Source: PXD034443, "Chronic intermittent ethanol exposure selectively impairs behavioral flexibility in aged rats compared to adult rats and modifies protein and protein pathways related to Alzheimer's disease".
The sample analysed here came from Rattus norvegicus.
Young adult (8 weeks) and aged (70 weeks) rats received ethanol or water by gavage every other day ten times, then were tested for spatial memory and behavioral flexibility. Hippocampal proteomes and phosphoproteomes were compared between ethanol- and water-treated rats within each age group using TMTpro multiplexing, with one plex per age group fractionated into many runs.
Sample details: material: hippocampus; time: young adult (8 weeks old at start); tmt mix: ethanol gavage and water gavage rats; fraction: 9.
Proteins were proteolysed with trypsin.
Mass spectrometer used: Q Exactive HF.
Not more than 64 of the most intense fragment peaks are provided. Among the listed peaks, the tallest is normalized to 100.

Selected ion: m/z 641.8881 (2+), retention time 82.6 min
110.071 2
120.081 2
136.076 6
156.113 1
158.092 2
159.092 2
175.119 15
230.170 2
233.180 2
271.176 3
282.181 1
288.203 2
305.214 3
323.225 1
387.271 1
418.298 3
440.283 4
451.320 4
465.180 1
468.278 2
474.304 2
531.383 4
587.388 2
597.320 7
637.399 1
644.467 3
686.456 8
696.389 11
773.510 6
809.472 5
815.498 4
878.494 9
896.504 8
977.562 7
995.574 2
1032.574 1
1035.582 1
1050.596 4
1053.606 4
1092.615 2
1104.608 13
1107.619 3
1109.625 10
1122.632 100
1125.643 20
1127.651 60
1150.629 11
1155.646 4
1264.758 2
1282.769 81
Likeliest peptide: (+304.21)-YEVLSVIR 0.99
Theoretical neutral mass: 1281.7617 Da
Error: -0.1 ppm
Intensity explained: 41%
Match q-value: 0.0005
From protein: Dihydropyrimidinase-related protein 2 (Dpysl2, P47942)
Location: 182-189
Taxon: Rattus norvegicus
Observed mass: 1281.762 Da
Specificity: one end was not made by the enzyme
Matched peaks: {"1282.769": "precursor", "175.119": "y(1)", "696.389": "b(3)", "878.494": "b(5)-H2O", "896.504": "b(5)", "686.456": "y(6)", "597.320": "b(2)", "977.562": "b(6)-H2O", "136.076": "Imm-Y", "809.472": "b(4)", "440.283": "a(1)", "815.498": "y(7)", "271.176": "y(2)-NH3", "305.214": "intact tag", "468.278": "b(1)", "995.574": "b(6)", "474.304": "y(4)", "587.388": "y(5)", "288.203": "y(2)", "158.092": "y(1)-NH3", "387.271": "y(3)"}